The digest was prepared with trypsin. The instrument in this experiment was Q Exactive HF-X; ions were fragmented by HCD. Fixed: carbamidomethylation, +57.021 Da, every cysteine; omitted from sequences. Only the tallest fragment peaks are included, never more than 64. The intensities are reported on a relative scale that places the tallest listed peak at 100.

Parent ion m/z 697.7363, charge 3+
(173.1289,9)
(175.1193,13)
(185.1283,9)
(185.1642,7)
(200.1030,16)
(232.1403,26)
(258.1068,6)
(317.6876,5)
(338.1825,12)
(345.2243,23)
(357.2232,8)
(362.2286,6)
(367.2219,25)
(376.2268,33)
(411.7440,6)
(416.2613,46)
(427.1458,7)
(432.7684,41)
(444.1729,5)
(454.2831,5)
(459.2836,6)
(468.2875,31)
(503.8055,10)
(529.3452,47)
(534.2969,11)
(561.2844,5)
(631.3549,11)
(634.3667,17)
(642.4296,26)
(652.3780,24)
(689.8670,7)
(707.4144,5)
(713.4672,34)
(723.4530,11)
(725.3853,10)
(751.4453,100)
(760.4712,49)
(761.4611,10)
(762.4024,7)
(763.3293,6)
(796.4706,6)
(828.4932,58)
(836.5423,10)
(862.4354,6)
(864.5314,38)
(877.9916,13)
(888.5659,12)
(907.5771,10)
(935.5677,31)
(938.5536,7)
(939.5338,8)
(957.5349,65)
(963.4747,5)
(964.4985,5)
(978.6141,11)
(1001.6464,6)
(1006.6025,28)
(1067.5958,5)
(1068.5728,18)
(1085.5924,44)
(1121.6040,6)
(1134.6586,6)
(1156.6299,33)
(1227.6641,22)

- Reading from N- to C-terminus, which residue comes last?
  R, that is, arginine.

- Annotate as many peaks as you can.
  b7 751.4453; y9 957.5349; y8 828.4932; y5 529.3452; y4 416.2613; y10 1085.5924; b8(2+) 432.7684; b8 864.5314; y7 713.4672; y11 1156.6299; b7(2+) 376.2268; b9 935.5677; b9(2+) 468.2875; b10 1006.6025; y6 642.4296; y2 232.1403; b7-H2O(2+) 367.2219; b6 652.3780; y3 345.2243; y12 1227.6641; y10-NH3 1068.5728; b6-H2O 634.3667; internal-AQ 200.1030; y1 175.1193; a7 723.4530; a10 978.6141; b14(2+) 725.3853; b10(2+) 503.8055; a9 907.5771; internal-LA 185.1283; b3 357.2232; y9-H2O 939.5338; b13(2+) 689.8670; internal-QE 258.1068; b9-H2O(2+) 459.2836; b11 1134.6586; internal-AQED 444.1729; b6-H2O(2+) 317.6876

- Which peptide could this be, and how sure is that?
  #1 SRLPPTVLAAQEDALLALGR: very strong, 99%

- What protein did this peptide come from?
  peptidylprolyl isomerase (Esi_0201_0031, D8LI28), residues 162 to 181.

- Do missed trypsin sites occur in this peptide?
  It contains 1, located after R2.

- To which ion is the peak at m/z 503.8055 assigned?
  m/z 503.8055 represents b10(2+), namely the first 10 residues (SRLPPTVLAA), charge 2+.